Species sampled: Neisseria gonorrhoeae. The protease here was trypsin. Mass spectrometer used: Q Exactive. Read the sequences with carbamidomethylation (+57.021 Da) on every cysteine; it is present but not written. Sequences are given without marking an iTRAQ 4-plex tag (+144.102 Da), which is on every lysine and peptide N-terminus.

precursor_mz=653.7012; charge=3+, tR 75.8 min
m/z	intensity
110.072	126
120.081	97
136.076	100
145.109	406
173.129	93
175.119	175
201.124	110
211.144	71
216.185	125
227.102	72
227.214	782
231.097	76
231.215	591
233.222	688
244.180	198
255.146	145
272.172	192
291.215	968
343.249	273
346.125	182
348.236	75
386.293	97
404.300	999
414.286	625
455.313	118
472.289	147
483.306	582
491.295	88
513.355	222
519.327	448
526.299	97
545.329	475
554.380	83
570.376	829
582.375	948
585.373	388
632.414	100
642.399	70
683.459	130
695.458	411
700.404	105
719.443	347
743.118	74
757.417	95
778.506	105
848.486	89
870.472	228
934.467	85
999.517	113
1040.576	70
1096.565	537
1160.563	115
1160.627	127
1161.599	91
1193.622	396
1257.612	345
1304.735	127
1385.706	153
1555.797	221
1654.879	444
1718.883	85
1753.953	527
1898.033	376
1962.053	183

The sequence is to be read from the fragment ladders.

The neutral mass of the precursor (m/z 653.7012, 3+) is 1958.082 Da.

y ions in order from the C-terminus, measured from water plus a proton (19.018):
y1 291.215: +272.197 = K(+144.10)
y2 404.300: +113.085 = L/I
y3 519.327: +115.027 = D
y4 632.414: +113.087 = L/I
y5 719.443: +87.029 = S
y6 848.486: +129.043 = E
What is left from the last y ion to MH+: 1110.60 = a gap, left open

b series (read from the N-terminus; start 1.007, a proton):
b? 483.306: +482.299 = a gap, left open
b? 582.375: +99.069 = V
b? 695.458: +113.083 = L/I
b? 1040.576: +345.118 = a gap, left open
b? 1555.797: +515.221 = a gap, left open
Last b -> MH+ - H2O (whole peptide): 385.28 = possibly K(+144.10) + L/I (order not shown)

Between the cleavages of b 1040.576 and y 848.486, by the precursor mass: 71.03 = A

Combined: [gap 482.299]VL[gap 345.118]AESLDLK. These steps give only the mass of each gap. Any L could be I.

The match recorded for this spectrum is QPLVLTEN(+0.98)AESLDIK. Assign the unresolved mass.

482.299 = (+144.10)-QPL (calculated 482.297)
345.118 = TEN(+0.98) (calculated 345.117)
Calculated mass 1958.082 Da; observed 1958.082 Da.

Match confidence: 0.98
Peak labels:
| m/z | ion |
|---|---|
| 145.11 | tag ion |
| 291.22 | y1 |
| 346.13 | internal TEN(+0.98) |
| 404.30 | y2 |
| 455.31 | a3 |
| 483.31 | b3 |
| 519.33 | y3 |
| 554.38 | a4 |
| 582.38 | b4 |
| 632.41 | y4 |
| 695.46 | b5 |
| 719.44 | y5 |
| 848.49 | y6 |
| 1040.58 | b8 |
| 1555.80 | b13 |